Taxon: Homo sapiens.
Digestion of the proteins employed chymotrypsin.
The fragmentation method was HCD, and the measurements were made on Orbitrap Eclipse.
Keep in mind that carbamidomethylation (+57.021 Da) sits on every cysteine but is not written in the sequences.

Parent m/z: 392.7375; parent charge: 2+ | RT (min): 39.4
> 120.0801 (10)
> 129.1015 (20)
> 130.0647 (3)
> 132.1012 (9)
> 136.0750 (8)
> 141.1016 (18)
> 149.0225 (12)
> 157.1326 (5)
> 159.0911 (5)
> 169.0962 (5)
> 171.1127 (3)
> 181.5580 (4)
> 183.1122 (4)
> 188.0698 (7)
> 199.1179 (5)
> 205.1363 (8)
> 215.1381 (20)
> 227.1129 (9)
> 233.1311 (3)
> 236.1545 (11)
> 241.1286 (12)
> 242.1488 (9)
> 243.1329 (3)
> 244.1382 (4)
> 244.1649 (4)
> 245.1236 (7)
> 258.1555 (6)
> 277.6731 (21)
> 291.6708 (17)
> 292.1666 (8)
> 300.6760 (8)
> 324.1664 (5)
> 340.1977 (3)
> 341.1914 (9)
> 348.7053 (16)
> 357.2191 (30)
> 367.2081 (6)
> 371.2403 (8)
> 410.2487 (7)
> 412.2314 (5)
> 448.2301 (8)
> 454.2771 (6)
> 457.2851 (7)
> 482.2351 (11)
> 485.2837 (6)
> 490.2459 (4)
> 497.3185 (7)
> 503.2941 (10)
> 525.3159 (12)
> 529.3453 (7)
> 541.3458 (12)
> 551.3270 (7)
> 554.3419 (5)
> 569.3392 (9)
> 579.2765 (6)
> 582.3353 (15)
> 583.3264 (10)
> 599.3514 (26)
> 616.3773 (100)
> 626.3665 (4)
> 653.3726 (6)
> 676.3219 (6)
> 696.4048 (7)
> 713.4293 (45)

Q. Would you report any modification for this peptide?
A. No.

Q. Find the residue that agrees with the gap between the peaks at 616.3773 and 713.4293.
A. A residue mass of 97.0528, that of proline (P), matches the observed gap of 97.0520.

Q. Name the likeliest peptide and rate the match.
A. APSRLQL
Conf.: very strong
Alternative assignments: -

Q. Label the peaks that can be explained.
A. 132.1012 y1; 141.1016 a2; 169.0962 b2; 242.1488 y2-18; 243.1329 y2-17; 244.1382 internal SR; 341.1914 internal PSR; 348.7053 y6-17^2; 357.2191 y6^2; 412.2314 b4; 454.2771 internal PSRL; 485.2837 internal SRLQ; 497.3185 a5; 525.3159 b5; 529.3453 y4; 582.3353 internal PSRLQ; 599.3514 y5-17; 616.3773 y5; 653.3726 b6; 696.4048 y6-17; 713.4293 y6